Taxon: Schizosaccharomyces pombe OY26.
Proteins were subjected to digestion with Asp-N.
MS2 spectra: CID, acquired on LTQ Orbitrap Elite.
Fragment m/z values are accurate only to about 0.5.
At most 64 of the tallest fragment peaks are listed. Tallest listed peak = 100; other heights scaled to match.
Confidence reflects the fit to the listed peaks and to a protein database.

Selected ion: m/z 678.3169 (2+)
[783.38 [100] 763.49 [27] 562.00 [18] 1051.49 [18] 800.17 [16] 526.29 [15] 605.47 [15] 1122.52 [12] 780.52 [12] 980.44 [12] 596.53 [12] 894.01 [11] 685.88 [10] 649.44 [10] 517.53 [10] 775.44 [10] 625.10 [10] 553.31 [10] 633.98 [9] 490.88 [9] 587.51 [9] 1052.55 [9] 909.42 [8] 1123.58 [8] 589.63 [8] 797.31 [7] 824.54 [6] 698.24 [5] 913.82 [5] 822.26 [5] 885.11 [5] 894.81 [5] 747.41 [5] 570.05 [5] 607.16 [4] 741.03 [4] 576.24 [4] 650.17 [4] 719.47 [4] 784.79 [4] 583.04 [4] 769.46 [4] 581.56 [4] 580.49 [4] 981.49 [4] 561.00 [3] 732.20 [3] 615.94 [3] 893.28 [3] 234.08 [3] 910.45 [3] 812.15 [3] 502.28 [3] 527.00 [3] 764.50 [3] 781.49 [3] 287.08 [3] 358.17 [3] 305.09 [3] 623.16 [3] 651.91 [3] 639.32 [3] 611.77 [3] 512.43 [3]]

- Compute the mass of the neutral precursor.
  Multiplying (m/z − 1.00728) by 2 gives a neutral mass of 1354.619 Da.

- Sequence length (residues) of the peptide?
  Residue count: 14.

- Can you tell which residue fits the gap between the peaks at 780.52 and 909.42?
  A residue mass of 129.04, that of glutamate (E), matches the observed gap of 128.90.

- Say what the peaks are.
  [(234.08, "y3"), (305.09, "y4"), (576.24, "y7"), (502.28, "b5"), (649.44, "b6"), (780.52, "b7"), (909.42, "b8"), (980.44, "b9"), (490.88, "b9 2+"), (1051.49, "b10"), (526.29, "b10 2+"), (1122.52, "b11"), (562.00, "b11 2+"), (605.47, "b12 2+"), (633.98, "b13 2+"), (287.08, "y4-H2O"), (358.17, "y5-H2O"), (781.49, "b7 isotope"), (910.45, "b8 isotope"), (981.49, "b9 isotope"), (1052.55, "b10 isotope"), (1123.58, "b11 isotope")]

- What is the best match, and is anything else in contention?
  SGTKQFMEAAASGA (99%)

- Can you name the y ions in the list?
  y3, y4 and y7.

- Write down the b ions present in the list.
  b5, b6, b7, b8, b9, b10, b11, b12 and b13.

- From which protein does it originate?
  Heat shock protein 90 homolog (swo1, P41887), residues 100 to 113.

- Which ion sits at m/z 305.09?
  What appears at m/z 305.09 is y4, namely the last 4 residues (ASGA), charge 1+.